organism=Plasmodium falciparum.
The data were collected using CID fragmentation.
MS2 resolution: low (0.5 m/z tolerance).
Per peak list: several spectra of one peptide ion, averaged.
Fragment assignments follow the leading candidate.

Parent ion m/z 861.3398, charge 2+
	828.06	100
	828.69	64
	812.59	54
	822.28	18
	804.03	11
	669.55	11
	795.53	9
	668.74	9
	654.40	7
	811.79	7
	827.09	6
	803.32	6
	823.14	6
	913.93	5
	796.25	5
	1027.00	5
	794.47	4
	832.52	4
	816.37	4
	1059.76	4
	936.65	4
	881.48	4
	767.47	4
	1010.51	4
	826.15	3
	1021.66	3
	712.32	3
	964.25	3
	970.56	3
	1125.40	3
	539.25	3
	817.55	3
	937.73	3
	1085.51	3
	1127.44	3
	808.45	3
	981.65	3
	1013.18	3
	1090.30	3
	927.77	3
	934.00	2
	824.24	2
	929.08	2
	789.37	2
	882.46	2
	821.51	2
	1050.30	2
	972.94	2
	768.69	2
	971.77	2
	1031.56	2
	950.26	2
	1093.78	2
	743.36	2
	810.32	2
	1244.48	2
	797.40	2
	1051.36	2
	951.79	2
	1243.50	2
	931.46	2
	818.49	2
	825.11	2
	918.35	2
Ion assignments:
y4+ 539.25
y5+ 654.40
y6+ 767.47
y7+ 881.48
y8+ 1010.51
b6+ 712.32
y11-H2O++ 668.74
b7-H3PO4+ 743.36
b9-H3PO4+ 970.56
b10-H3PO4+ 1085.51
p-H3PO4++ 812.59
y7+ M+1 882.46
What it could be: {"SLS(+79.97)NDDENLDFNMK": "60%", "S(+79.97)LSNDDENLDFNMK": "40%"}
The doubt is over which residue is modified.